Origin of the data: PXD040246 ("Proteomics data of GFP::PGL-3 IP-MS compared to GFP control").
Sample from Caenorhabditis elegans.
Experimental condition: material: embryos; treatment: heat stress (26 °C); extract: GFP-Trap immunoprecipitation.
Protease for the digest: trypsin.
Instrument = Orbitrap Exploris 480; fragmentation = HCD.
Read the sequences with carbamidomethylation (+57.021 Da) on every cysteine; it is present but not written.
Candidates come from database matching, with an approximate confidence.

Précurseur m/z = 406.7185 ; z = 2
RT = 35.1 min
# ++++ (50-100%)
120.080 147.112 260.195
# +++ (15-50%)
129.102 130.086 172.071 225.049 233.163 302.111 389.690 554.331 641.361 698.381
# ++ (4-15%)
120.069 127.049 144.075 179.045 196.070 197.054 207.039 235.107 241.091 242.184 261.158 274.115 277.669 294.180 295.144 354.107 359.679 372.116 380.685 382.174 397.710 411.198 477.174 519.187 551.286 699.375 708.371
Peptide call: NGSFFLK (almost certain, 98%)
PTMs: none | Molecular formula: C39H57N9O10 | Backbone bonds with an ion: 5 of 6 | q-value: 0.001 | From protein: Ubiquitin carboxyl-terminal hydrolase (usp-4, V6CJY2) | Species: Caenorhabditis elegans | Measured neutral mass: 811.422 Da | Order taken from the database: none
Assignments: 120.080 is immonium F, 129.102 is y1-H2O, 130.086 is y1-NH3, 144.075 is a2, 147.112 is y1, 172.071 is b2, 233.163 is int FL-CO, 235.107 is int SF, 241.091 is b3-H2O, 242.184 is y2-H2O, 260.195 is y2, 261.158 is int FL, 277.669 is y4(2+), 295.144 is int FF, 382.174 is int SFF, 397.710 is p-H2O(2+), 554.331 is y4, 641.361 is y5, 698.381 is y6